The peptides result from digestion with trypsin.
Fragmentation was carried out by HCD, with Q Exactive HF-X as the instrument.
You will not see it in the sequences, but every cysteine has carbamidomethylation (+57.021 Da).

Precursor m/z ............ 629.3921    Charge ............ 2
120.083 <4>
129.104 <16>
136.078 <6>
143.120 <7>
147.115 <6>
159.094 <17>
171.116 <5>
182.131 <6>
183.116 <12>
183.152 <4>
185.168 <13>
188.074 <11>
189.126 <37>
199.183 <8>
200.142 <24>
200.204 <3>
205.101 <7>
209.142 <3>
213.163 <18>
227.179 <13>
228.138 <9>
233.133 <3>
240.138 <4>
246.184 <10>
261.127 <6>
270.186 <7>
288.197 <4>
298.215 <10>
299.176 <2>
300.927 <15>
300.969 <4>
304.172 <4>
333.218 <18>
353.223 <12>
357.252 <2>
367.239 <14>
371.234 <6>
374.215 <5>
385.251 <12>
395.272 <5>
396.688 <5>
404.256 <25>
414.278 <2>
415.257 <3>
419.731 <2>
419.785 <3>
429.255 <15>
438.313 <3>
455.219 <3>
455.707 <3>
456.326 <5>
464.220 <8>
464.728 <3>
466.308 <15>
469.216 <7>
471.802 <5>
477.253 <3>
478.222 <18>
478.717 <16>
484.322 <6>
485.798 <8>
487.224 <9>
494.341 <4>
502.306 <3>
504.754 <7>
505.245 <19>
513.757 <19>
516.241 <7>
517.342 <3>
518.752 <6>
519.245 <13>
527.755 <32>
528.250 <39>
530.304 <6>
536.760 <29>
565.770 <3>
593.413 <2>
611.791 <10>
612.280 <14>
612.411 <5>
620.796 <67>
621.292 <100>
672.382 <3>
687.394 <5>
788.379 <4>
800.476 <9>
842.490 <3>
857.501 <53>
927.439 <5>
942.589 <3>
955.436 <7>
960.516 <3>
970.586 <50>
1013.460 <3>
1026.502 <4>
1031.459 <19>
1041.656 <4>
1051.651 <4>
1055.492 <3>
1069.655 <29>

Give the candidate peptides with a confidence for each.
KFGGSPLLGIVLG (confidence 0.99)

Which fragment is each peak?
120.083 [immonium F], 171.116 [y2-18], 189.126 [y2], 270.186 [y3-18], 288.197 [y3], 429.255 [b9^2], 477.253 [b5], 485.798 [b10^2], 687.394 [b7], 800.476 [b8], 857.501 [b9], 942.589 [a10], 970.586 [b10], 1041.656 [a11], 1051.651 [b11-18], 1069.655 [b11]

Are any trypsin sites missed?
Cleavage did not occur after K1; the total is 1.